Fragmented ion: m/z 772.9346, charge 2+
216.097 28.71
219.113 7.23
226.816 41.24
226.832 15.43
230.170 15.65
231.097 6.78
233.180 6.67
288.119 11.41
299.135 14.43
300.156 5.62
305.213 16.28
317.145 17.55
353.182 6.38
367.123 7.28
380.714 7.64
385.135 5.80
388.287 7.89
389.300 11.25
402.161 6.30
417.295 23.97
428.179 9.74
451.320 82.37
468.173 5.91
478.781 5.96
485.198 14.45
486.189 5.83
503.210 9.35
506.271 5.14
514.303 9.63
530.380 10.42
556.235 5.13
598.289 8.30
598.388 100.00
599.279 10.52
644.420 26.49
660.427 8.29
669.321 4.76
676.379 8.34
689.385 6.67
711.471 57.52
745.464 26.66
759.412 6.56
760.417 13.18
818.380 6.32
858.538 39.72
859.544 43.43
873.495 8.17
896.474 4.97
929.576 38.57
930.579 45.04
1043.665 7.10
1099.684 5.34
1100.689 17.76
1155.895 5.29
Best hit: TNTEGIAFLFK(tmtpro)
Confidence: secure
Competing matches: none in contention
Mods: a TMTpro tag on K11 | Chemical formula: C66[13C]7H114N14[15N]2O20 | Monoisotopic mass: 1543.8571 Da | Mass error: -1.6 ppm | Bond coverage: 9 of 10 | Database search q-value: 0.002 | Source protein: Dihydrolipoyl dehydrogenase (lpdA, Q6MJP0) | Organism: Bdellovibrio bacteriovorus | Neutral mass: 1543.855 Da | Order taken from the database: T1-N2
Annotated peaks: 216.10 -> b2, 219.11 -> int. AF, 231.10 -> int. TE, 288.12 -> int. TEG, 299.14 -> b3-H2O, 300.16 -> int. EGI, 305.21 -> whole tag, 317.15 -> b3, 402.16 -> int. NTEG, 428.18 -> b4-H2O, 451.32 -> y1, 485.20 -> b5-H2O, 503.21 -> b5, 598.29 -> b6-H2O, 598.39 -> y2, 669.32 -> b7-H2O, 711.47 -> y3, 858.54 -> y4, 859.54 -> y4 M+1, 929.58 -> y5, 930.58 -> y5 M+1, 1099.68 -> y7

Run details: Digestion protease: trypsin. Instrument | Orbitrap Fusion Lumos.